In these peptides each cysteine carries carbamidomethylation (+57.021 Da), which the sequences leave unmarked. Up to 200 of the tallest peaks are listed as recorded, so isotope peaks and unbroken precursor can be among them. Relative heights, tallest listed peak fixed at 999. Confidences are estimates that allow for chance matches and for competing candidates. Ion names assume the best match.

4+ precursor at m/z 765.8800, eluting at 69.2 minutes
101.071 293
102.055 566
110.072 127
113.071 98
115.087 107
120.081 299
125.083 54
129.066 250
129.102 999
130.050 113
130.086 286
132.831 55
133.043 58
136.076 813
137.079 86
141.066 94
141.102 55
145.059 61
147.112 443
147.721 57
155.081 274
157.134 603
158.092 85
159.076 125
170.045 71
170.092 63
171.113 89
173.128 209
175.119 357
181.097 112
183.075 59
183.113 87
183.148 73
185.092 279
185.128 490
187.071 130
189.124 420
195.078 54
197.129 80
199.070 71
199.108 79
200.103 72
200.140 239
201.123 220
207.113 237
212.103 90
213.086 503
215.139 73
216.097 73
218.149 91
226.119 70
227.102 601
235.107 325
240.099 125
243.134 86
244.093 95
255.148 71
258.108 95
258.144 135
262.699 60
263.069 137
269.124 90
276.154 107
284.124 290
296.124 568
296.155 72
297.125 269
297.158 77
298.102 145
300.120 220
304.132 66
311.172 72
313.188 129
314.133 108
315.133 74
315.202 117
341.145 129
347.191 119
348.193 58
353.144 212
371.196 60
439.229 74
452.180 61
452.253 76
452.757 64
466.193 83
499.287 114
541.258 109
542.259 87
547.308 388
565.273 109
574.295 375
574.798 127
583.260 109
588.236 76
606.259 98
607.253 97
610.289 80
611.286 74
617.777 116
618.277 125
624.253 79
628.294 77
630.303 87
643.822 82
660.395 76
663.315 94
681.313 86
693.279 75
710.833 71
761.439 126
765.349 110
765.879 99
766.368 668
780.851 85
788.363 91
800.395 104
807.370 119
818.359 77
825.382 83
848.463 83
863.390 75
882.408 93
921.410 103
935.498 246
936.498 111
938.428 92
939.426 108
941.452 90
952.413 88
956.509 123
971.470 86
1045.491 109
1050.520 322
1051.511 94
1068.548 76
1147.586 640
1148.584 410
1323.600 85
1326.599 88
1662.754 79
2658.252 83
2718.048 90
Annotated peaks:
129.102 y1-H2O
1147.586 y11
157.134 a2
102.055 E immonium
185.128 b2
147.112 y1
1148.584 y11 M+1
547.308 y5
574.295 y11^2
1050.520 y10
101.071 Q immonium
284.124 internal GEP
130.086 y1-NH3
935.498 y9
300.120 internal PDS
258.144 y2-H2O
574.798 y11^2 M+1
761.439 y7
347.191 y3
499.287 b5
936.498 y9 M+1
276.154 y2
630.303 y12-NH3^2
971.470 b9
848.463 y8
2658.252 y25-H2O
660.395 y6
348.193 y3 M+1
Best match: ALAKDQTNEGKELAEQGEPDSSTLSLAEK with an M+1 precursor 40% / ALAKDQTN[+0.9840]EGKELAEQGEPDSSTLSLAEK 20% / ALAKDQTNEGKELAEQ[+0.9840]GEPDSSTLSLAEK 15% / ALAKDQ[+0.9840]TNEGKELAEQGEPDSSTLSLAEK 10%
Protein: Supervillin (SVIL, O95425); Location: 790-818

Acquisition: Sample source (organism): Homo sapiens. Protease used: trypsin. Fragmentation used: HCD.